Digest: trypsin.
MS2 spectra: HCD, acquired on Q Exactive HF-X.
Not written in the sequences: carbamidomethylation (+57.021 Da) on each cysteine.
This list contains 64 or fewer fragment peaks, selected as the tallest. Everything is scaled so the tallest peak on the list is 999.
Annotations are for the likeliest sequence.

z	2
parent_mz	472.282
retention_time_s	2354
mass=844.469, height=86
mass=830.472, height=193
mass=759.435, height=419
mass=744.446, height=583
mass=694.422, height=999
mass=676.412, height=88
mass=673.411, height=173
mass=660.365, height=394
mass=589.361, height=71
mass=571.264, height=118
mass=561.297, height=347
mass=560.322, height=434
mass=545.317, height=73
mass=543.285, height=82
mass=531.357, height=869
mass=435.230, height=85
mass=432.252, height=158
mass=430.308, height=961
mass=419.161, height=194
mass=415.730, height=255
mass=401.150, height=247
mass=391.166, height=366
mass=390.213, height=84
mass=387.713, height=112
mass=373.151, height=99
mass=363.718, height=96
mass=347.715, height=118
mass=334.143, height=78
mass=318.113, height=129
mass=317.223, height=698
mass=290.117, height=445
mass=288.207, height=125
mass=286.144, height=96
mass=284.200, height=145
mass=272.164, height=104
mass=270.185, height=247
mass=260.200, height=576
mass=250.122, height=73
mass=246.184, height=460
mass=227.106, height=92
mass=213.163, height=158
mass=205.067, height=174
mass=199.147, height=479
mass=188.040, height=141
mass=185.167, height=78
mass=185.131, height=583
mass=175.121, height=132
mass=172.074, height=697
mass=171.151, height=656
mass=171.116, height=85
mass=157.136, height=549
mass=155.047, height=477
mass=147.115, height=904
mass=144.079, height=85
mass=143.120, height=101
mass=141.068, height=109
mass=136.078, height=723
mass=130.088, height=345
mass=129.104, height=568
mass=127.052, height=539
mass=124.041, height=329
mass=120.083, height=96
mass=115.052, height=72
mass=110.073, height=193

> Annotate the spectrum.
147.115 y1 +K, 260.200 y2 +I, 432.252 y4 +GD, 561.297 y5 +E, 660.365 y6 +V, 759.435 y7 +V, 830.472 y8 +A, 185.131 b2 +LA, 284.200 b3 +V, 129.104 y1-H2O, 130.088 y1-NH3, 543.285 y5-H2O, 157.136 a2, 286.144 int(VEG)

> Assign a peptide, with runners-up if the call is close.
LAVVEGDIK
Confidence: 0.99
Runners-up: none in contention
Probably mixed in: VVAIGISQR, charge 2, m/z 471.80; its peaks: 175.121 y1, 199.147 b2, 270.185 b3, 390.213 y3, 560.322 y5, 673.411 y6, 744.446 y7